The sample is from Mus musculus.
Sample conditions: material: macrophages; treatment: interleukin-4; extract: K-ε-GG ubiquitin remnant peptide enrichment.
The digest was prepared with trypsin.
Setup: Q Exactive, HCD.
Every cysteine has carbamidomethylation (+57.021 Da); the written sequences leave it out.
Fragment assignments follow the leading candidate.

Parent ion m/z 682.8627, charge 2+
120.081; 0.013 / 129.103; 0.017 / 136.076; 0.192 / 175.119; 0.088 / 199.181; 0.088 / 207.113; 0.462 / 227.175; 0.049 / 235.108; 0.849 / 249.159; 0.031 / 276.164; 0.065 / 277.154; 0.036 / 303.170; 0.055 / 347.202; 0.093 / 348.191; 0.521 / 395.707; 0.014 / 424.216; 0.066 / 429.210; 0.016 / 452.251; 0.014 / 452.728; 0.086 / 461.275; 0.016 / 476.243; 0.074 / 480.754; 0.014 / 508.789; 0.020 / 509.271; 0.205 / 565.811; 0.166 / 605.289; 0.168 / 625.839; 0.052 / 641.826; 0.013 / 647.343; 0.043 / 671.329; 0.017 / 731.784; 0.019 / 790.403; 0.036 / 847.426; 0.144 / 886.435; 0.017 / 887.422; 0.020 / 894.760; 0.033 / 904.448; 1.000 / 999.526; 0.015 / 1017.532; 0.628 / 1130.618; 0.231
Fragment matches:
136.076	imm. Y
175.119	y1
199.181	int LL-CO
207.113	a2
227.175	int LL
235.108	b2
249.159	int YL-CO
276.164	y2
277.154	int YL
347.202	y3
348.191	b3
424.216	y6++
429.210	int GK[+114.0429]E
452.728	y7++
461.275	b4
476.243	y4
509.271	y8++
565.811	y9++
605.289	y5
647.343	y10++
847.426	y6
886.435	y7-H2O
887.422	y7-NH3
904.448	y7
999.526	y8-H2O
1017.532	y8
1130.618	y9
Rank 1: AYLLGK[+114.0429]EEATR (prob. 99%)
Backbone bonds with an ion: 10 of 10; Protein: Sequestosome-1 (Sqstm1, Q64337); Location: 8-18; Taxon: Mus musculus; Precursor neutral mass: 1363.711 Da; Residues whose order the peaks leave open: none